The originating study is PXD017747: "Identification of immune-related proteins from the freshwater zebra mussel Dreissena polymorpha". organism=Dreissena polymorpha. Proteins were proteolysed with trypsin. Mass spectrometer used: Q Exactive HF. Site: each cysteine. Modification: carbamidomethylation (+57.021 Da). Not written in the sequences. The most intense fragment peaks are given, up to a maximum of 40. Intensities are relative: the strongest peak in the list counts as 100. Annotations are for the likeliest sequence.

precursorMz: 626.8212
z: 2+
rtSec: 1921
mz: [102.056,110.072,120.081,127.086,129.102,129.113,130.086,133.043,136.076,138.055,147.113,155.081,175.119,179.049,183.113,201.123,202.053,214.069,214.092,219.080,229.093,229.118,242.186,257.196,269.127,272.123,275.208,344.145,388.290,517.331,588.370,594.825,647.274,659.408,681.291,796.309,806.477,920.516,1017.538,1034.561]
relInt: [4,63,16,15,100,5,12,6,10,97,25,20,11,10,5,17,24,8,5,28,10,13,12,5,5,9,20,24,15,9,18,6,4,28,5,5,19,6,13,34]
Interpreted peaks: y1 at 147.11, y2 at 275.21, y3 at 388.29, y4 at 517.33, y5 at 588.37, y6 at 659.41, y7 at 806.48, y8 at 920.52, y9 at 1034.56, b2 at 219.08, y1-H2O at 129.10, y1-NH3 at 130.09, y2-H2O at 257.20, y9-NH3 at 1017.54, b2-CH4SO at 155.08, p-CH4SO++ at 594.83, AAE internal at 272.12, Imm-E at 102.06, Imm-F at 120.08
Candidate sequences:
#1 AM[Oxidation]NNFAAELKK: secure, 99%
Mods: oxidation on M2
Molecular formula: C54H89N15O17S
Explained intensity: 52%
Protein's organism: Dreissena polymorpha